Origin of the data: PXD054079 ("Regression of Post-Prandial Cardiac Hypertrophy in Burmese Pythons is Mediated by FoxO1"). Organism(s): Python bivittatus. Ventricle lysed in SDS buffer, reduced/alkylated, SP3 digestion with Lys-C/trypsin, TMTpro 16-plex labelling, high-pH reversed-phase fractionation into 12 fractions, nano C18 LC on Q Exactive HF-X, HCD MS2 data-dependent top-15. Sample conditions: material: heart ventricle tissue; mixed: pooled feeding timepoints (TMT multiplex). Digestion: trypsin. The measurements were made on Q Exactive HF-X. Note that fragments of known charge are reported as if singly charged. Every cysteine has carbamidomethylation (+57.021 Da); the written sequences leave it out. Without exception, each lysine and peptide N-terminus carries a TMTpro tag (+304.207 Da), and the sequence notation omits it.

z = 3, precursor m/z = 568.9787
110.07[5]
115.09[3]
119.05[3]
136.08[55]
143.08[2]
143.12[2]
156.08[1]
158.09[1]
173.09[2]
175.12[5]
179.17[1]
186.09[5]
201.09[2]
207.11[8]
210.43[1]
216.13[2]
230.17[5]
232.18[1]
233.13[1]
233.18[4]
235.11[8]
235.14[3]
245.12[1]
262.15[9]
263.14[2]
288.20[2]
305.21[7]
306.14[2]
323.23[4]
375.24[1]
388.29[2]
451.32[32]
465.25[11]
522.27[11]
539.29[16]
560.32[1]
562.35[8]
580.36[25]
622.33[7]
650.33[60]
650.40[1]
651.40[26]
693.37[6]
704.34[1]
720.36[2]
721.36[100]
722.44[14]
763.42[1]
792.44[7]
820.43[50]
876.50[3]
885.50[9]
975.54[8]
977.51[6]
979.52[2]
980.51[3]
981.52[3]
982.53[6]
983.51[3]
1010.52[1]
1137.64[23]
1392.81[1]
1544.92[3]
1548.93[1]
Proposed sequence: CGQAVYAAEK, probability 99%
Modified residues: only the fixed ones | Molecular formula: C62[13C]14H123N15[15N]4O22S | Explained intensity: 77% | Backbone bonds with an ion: 9 of 9 | Source protein: Cysteine and glycine-rich protein 1 (CSRP1, A0A9F5MVE3) | Protein positions: 133-142 | Precursor neutral mass: 1703.914 Da | Order not fixed by the main ion series: none
Marked peaks: {"b4": 721.36, "b3": 650.33, "immonium Y": 136.08, "b5": 820.43, "y1": 451.32, "y3": 651.40, "y2": 580.36, "y4": 722.44, "b1": 465.25, "b2": 522.27, "y5": 885.50, "y2-H2O": 562.35, "int(YA-CO)": 207.11, "int(YA)": 235.11, "a5": 792.44, "a3": 622.33, "cleaved tag": 305.21, "a4": 693.37, "int(GQ)": 186.09, "int(AA-CO)": 115.09, "int(VY-CO)": 235.14, "int(AE)": 201.09, "int(AE-CO)": 173.09, "int(AA)": 143.08, "int(VY)": 263.14, "int(YAA)": 306.14, "int(GQ-CO)": 158.09, "b4-NH3": 704.34}